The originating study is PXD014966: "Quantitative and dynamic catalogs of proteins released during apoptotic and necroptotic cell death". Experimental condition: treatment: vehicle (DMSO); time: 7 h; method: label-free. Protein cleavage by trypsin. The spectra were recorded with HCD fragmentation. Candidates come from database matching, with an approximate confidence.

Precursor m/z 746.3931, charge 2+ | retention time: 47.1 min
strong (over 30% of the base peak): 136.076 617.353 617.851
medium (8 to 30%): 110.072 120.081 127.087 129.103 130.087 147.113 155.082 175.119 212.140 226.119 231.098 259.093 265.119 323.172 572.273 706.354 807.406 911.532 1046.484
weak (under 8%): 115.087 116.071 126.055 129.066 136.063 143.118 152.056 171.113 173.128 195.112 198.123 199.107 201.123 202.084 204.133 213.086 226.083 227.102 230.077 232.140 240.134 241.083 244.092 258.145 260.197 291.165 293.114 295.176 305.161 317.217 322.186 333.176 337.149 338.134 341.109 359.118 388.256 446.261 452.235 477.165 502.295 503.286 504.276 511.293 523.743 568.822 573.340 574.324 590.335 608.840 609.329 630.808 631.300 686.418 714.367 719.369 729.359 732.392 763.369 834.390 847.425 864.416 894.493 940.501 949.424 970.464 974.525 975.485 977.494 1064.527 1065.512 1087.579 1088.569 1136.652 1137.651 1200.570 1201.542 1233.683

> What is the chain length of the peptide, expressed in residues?
Residues: 14.

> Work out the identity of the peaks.
y12++ 13C 617.851
y12++ 617.353
y9 911.532
y1-H2O 129.103
int(PPQ) 323.172
y1 147.113
y1-NH3 130.087
b2 259.093
a2 231.098
y2 260.197
y11++ 568.822
y11 13C 1137.651
y11 1136.652
y4 388.256
y12-NH3++ 608.840
y6 573.340
b2-H2O 241.083
y12 1233.683
y5 502.295
b3-H2O 338.134
y9-NH3 894.493
y7 686.418

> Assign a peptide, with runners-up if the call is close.
EEPPQPQLANGALK
Certainty: near certain, 99%
Runners-up: none
Probably co-isolated: ENDYYTPTGEFR (2+, m/z 746.32): y1 175.119, b2 244.092, y2 322.186, b3 359.118, y6 706.354, y7 807.406, y8 970.464